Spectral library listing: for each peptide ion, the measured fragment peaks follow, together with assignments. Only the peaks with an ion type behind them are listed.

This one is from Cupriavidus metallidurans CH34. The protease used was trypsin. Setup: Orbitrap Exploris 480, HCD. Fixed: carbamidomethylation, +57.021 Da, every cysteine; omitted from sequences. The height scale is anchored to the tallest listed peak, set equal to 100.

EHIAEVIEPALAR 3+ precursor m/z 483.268
157.134 6 int(IA-CO)
158.093 6 y1-NH3
169.097 22 int(PA)
175.119 32 y1
185.129 8 int(IA)
229.129 5 y2-NH3
246.156 10 y2
249.098 15 b2-H2O
251.152 8 int(HI)
264.168 33 y5++
267.109 32 b2
282.181 8 int(PAL)
342.213 5 y3-NH3
359.239 12 y3
362.179 9 b3-H2O
380.192 27 b3
430.276 28 y4
433.223 7 b4-H2O
451.230 11 b4
510.307 7 y5-NH3
527.330 100 y5
562.260 10 b5-H2O
580.271 38 b5
651.341 12 a6
656.374 17 y6
679.341 44 b6
Chance of being right: 99%

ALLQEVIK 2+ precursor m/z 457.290
101.071 7 imm(Q)
129.102 25 y1-H2O
130.086 14 y1-NH3
147.113 25 y1
157.133 100 a2
185.128 26 b2
229.118 7 int(EV)
242.152 19 int(LQ)
258.109 7 int(QE)
260.196 9 y2
339.165 5 int(QEV-H2O)
357.175 9 int(QEV)
359.263 5 y3
371.191 28 int(LQE)
470.262 18 int(LQEV)
488.307 9 y4
598.360 6 y5-H2O
616.366 30 y5
729.450 47 y6
Chance of being right: 99%